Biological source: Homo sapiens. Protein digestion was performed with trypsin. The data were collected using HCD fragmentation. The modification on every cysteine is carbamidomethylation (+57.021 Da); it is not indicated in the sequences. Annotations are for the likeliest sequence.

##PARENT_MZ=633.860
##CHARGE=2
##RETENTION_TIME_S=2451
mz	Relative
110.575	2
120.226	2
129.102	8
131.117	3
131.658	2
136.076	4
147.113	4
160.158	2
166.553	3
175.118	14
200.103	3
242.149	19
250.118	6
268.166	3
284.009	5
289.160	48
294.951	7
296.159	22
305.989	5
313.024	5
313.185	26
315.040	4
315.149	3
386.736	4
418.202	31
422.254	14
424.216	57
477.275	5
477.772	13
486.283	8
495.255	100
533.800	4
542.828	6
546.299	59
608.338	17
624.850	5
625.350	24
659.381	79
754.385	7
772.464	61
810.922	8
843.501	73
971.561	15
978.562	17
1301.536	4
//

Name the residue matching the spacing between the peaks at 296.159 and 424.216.
For a gap of 128.057, the match is glutamine (Q), with residue mass 128.059.

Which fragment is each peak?
175.12 = y1 +R, 289.16 = y2 +N, 418.20 = y3 +E, 546.30 = y4 +K, 659.38 = y5 +L, 772.46 = y6 +L, 386.74 = y6 2+, 843.50 = y7 +A, 422.25 = y7 2+, 971.56 = y8 +Q, 486.28 = y8 2+, 542.83 = y9 2+ +L, 296.16 = b3 +(-17.03)-QAL, 424.22 = b4 +Q, 495.26 = b5 +A, 608.34 = b6 +L, 978.56 = b9 +LKE, 477.28 = y8-H2O 2+, 477.77 = y8-NH3 2+, 268.17 = a3, 624.85 = prec-H2O 2+, 625.35 = prec-NH3 2+, 200.10 = internal QA, 242.15 = internal LQ, 313.19 = internal ALQ

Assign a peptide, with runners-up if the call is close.
(-17.03)-QALQALLKENR
Estimated confidence: confident, 99%
Runners-up: none close

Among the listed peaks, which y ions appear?
y1, y2, y3, y4, y5, y6, y7, y8 and y9.

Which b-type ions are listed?
b3, b4, b5, b6 and b9.